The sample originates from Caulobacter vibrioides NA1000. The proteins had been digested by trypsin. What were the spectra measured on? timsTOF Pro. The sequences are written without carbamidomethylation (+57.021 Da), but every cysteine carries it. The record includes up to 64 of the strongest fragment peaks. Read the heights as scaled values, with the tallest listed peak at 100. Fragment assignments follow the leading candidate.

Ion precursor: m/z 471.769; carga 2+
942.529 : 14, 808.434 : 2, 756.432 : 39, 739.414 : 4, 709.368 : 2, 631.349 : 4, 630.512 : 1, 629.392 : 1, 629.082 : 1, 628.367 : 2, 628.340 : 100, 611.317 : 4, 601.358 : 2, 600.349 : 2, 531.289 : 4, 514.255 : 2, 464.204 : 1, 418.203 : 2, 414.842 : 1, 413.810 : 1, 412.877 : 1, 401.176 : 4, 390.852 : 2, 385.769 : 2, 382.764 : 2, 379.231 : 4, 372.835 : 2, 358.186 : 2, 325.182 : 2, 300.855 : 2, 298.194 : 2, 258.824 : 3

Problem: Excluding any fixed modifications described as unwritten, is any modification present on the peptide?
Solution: No reportable modification.

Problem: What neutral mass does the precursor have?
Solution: 941.523 Da, found by subtracting 1.00728 from the m/z and multiplying the difference by 2.

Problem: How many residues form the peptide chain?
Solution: A total of 8 residues.

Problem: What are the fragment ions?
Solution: 418.203 -> y3, 531.289 -> y4, 628.340 -> y5, 756.432 -> y6, 401.176 -> y3-NH3, 514.255 -> y4-NH3, 611.317 -> y5-NH3, 739.414 -> y6-NH3

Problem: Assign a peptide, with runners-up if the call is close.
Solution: SVKPLNER (99%)